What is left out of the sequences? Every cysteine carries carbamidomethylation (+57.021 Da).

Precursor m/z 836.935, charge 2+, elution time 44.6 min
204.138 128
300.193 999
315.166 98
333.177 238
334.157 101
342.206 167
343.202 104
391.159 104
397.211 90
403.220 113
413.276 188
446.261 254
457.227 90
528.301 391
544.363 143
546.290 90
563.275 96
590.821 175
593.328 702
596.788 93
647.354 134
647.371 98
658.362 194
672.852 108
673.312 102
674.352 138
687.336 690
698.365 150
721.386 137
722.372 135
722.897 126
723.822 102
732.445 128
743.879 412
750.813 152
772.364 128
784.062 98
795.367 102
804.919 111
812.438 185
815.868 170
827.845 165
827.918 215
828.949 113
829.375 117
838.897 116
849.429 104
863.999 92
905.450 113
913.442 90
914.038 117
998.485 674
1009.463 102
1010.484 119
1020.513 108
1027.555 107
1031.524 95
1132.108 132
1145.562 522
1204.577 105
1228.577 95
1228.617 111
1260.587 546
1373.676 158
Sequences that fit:
- SVILDFYNQFLEGK [very high]
PTMs: none
Molecular formula: C79H117N17O23
Share of listed intensity explained: 53%
Cleavages seen: 10 of 13
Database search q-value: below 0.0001
Order not shown by the fragments: S1-V2, Y7-N8, G13-K14
Fragment annotation:
| m/z | ion |
|---|---|
| 300.193 | b3 |
| 593.328 | y5 |
| 687.336 | y11²⁺ |
| 998.485 | y8 |
| 1260.587 | y10 |
| 1145.562 | y9 |
| 743.879 | y12²⁺ |
| 528.301 | b5 |
| 446.261 | y4 |
| 333.177 | y3 |
| 827.918 | precursor-H2O²⁺ |
| 413.276 | b4 |
| 1373.676 | y11 |
| 721.386 | y6 |
| 204.138 | y2 |
| 315.166 | y3-H2O |

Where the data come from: Sample origin: Flavobacterium sp. F52. Conditions of this sample: material: whole cells; medium: minimal A medium with glucose. The protease here was trypsin. Measurements were performed with Orbitrap Fusion as the instrument.